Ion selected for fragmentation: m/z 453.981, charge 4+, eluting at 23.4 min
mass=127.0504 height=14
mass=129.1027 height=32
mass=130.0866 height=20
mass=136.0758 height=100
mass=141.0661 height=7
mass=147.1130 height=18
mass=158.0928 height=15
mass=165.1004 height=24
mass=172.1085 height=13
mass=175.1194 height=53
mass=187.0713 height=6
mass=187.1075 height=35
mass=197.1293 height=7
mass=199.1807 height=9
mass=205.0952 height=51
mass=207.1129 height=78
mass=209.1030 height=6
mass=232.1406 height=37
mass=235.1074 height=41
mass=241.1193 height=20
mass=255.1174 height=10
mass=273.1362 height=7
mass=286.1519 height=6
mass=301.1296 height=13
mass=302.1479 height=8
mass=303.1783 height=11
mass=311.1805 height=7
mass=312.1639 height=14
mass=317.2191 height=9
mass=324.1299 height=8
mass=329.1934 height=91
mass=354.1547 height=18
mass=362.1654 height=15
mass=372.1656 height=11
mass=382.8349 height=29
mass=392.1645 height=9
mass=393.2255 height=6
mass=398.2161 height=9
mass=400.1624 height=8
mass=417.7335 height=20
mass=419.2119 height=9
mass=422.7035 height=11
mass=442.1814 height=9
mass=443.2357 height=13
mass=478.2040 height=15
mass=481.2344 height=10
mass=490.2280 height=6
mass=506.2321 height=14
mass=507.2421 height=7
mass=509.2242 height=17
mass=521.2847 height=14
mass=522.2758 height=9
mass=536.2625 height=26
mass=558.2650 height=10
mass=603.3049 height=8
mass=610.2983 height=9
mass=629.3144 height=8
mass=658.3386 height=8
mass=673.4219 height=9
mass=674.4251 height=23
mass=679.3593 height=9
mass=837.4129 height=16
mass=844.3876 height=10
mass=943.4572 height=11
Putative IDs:
  AYADKTGHVQIADNPGR [0.99]
Modified residues: none
Elemental formula: C77H121N25O26
Explained intensity: 47%
Backbone bonds with an ion: 9 of 16
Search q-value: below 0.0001
Ions assigned: 136.08 immonium Y, 158.09 y1-NH3, 165.10 y3 2+, 175.12 y1, 187.07 int AD, 207.11 a2, 232.14 y2, 235.11 b2, 311.18 y3-H2O, 312.16 y3-NH3, 329.19 y3, 419.21 b12 3+, 422.70 b8 2+, 443.24 y4, 536.26 b10 2+, 558.27 y5, 844.39 b8, 943.46 b9

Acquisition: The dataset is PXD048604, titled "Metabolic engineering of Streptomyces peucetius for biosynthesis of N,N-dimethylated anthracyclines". Taxon: Streptomyces peucetius subsp. caesius. Digestion was done with trypsin. MS2 spectra: HCD, acquired on Q Exactive HF.